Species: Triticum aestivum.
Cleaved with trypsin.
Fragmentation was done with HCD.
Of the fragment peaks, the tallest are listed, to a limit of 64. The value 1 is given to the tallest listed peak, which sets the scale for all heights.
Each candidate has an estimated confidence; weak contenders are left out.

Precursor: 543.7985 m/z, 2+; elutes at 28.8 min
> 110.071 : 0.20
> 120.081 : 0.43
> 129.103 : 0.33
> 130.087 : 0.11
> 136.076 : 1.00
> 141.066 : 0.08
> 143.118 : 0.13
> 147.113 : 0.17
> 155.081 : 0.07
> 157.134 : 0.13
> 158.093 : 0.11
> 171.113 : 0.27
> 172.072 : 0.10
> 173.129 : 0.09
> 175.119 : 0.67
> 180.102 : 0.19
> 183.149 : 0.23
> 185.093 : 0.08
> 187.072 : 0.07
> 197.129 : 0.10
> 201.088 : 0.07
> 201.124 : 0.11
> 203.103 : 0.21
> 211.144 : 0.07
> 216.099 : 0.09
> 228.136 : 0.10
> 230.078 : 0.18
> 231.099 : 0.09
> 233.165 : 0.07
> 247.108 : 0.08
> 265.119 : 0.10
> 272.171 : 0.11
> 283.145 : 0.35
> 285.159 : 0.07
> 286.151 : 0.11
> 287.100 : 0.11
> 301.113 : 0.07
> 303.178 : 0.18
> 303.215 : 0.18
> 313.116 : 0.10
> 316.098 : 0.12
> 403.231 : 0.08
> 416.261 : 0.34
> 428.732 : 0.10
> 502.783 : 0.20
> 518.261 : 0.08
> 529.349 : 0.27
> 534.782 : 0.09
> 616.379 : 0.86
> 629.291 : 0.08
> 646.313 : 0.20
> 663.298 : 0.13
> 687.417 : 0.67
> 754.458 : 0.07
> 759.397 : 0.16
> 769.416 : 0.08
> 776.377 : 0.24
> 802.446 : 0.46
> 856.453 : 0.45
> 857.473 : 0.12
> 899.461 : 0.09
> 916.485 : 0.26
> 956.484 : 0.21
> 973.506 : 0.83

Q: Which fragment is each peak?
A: y1 +R 175.119 | y2 +Q 303.178 | y3 +L 416.261 | y4 +I 529.349 | y5 +S 616.379 | y6 +A 687.417 | y7 +D 802.446 | y8 +N 916.485 | y9 +G 973.506 | b2 +LG 171.113 | b3 +N 285.159 | y1-NH3 158.093 | y2-NH3 286.151 | y8-NH3 899.461 | y9-NH3 956.484 | a2 143.118 | int GN 172.072 | int SI-CO 173.129 | int DA 187.072 | int SI 201.124 | int ND 230.078 | int GND 287.100 | int NDA 301.113

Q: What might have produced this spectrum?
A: LGNDASILQR
Reliability: secure

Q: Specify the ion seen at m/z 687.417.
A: Assignment for m/z 687.417: y6, i.e. the last 6 residues (ASILQR), charge 1+.

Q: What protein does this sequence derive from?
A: DUF642 domain-containing protein (LOC123148987, A0A3B6RPZ4), residues 85 to 94 (shared; other genes: 3).

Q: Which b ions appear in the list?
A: b2 and b3.